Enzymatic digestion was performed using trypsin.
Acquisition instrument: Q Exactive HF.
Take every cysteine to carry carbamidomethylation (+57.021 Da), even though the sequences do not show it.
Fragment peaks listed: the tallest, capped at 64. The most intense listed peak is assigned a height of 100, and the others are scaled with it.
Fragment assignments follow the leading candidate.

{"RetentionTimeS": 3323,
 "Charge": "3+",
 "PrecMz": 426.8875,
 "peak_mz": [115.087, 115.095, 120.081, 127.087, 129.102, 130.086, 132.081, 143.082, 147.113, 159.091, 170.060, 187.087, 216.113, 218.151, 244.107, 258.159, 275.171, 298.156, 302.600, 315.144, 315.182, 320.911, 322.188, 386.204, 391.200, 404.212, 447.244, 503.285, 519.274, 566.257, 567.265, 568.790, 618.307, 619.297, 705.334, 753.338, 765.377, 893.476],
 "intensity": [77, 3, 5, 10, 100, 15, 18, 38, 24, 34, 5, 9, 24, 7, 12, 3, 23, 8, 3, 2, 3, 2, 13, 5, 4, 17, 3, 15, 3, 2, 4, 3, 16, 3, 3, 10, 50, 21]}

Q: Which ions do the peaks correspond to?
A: a2 = 115.09; immonium F = 120.08; y1-H2O = 129.10; y1-NH3 = 130.09; b2 = 143.08; y1 = 147.11; immonium W = 159.09; int. GW-CO = 216.11; y2 = 218.15; int. GW = 244.11; y3 = 275.17; int. AGW = 315.14; int. WK = 315.18; y4-H2O = 386.20; int. KFD = 391.20; y4 = 404.21; y8^2 = 447.24; y5 = 503.29; int. GWKF = 519.27; y10^2 = 568.79; y6 = 618.31; y7 = 765.38; y8 = 893.48

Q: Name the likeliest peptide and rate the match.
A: AAGWKFDVEGAK, secure

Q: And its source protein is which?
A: ABC transporter family substrate-binding protein (NMQ05_07820, A0ACD4BA27, Microbacterium maritypicum), residues 371 to 382; number of other genes with the same peptide: 2.

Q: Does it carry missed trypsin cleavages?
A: 1 in total, after K5.

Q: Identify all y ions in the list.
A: y1, y2, y3, y4, y5, y6, y7, y8 and y10.

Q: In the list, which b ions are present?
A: b2.